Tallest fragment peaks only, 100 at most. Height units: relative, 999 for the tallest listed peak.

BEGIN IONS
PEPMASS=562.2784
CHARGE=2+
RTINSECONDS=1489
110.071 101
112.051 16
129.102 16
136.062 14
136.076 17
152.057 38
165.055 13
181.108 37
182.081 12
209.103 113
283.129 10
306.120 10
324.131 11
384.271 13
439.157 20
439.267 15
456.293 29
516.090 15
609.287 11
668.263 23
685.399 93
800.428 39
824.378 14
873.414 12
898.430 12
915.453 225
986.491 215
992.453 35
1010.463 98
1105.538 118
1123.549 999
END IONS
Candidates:
#1 HADDTQPARL - 0.99
Modified residues: none
Formula: C46H74N16O17
Monoisotopic mass: 1122.5418 Da
Intensity explained: 83%
Backbone bonds with an ion: 6 of 9
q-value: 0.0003
Source protein: H(+)/Cl(-) exchange transporter 7 (CLCN7, P51798)
Residues: 666-675
Assigned peaks: precursor+ 1123.549, y8+ 915.453, y9+ 986.491, b2+ 209.103, immonium H 110.071, y6+ 685.399, y7+ 800.428, a2+ 181.108, b9+ 992.453, y4+ 456.293, b6+ 668.263, b4+ 439.157, y4-NH3+ 439.267, y8-NH3+ 898.430, b3+ 324.131, b3-H2O+ 306.120

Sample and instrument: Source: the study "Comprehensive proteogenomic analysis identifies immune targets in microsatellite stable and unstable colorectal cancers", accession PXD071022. The sample material stems from Homo sapiens. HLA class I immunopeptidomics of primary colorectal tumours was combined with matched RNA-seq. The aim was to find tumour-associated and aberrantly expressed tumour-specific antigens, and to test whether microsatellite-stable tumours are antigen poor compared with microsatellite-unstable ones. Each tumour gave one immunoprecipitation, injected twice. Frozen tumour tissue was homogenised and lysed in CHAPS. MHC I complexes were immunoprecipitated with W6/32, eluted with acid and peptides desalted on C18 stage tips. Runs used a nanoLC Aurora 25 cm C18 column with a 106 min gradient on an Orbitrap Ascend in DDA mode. Sample conditions: material: primary tumor tissue (rectum); clinical group: rectum adenocarcinoma; extract: HLA class I peptides (W6/32 immunoprecipitation). No protease step here; the peptides were measured undigested. Tandem mass spectra were obtained on Orbitrap Ascend.